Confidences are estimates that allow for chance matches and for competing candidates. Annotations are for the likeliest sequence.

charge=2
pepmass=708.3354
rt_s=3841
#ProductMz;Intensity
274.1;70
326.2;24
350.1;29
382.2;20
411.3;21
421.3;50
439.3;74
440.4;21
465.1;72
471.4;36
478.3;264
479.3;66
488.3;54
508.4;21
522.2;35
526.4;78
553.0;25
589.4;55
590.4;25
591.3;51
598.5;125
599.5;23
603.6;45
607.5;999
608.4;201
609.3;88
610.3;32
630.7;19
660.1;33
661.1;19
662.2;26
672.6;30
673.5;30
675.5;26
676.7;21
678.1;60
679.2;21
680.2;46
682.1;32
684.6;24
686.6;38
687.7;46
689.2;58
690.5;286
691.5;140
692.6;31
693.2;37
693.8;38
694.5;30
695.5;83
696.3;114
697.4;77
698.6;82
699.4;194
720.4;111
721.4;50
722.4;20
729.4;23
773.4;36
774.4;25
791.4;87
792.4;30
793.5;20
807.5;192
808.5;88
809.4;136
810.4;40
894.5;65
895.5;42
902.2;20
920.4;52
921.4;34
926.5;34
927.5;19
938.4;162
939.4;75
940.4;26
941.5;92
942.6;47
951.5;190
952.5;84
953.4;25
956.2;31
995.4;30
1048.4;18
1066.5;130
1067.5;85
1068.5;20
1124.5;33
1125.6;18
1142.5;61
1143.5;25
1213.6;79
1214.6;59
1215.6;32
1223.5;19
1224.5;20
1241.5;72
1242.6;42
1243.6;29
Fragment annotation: 274.1 is y2 +VR, 421.3 is y3 +F, 478.3 is y4 +G, 720.4 is y6 +IE, 807.5 is y7 +S, 894.5 is y8 +S, 951.5 is y9 +G, 1066.5 is y10 +D, 350.1 is b3 +AMF, 465.1 is b4 +D, 522.2 is b5 +G, 609.3 is b6 +S, 696.3 is b7 +S, 809.4 is b8 +I, 938.4 is b9 +E, 995.4 is b10 +G, 1142.5 is b11 +F, 1241.5 is b12 +V, 589.4 is y5-H2O, 598.5 is y11-H2O 2+, 591.3 is b6-H2O, 791.4 is b8-H2O, 920.4 is b9-H2O, 1124.5 is b11-H2O, 607.5 is y5 or y11 2+, 699.4 is precursor-H2O 2+, 479.3 is y4 13C, 590.4 is y5-H2O 13C, 610.3 is b6 13C, 721.4 is y6 13C, 792.4 is b8-H2O 13C, 808.5 is y7 13C, 810.4 is b8 13C, 895.5 is y8 13C, 921.4 is b9-H2O 13C, 939.4 is b9 13C, 952.5 is y9 13C, 1067.5 is y10 13C, 1125.6 is b11-H2O 13C, 1143.5 is b11 13C, 1242.6 is b12 13C
Candidate peptides:
* AMFDGSSIEGFVR, probability 99%
Molecular formula: C62H94N16O20S | Calculated monoisotopic mass: 1414.6551 Da | Share of listed intensity explained: 61% | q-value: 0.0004

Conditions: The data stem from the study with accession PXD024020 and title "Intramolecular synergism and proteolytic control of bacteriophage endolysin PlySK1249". Species in the dataset: Streptococcus agalactiae FSL S3-026 and Streptococcus dysgalactiae subsp. equisimilis SK1249. The sample was digested using trypsin. Fragments were measured at unit resolution, so match them within 0.5 m/z.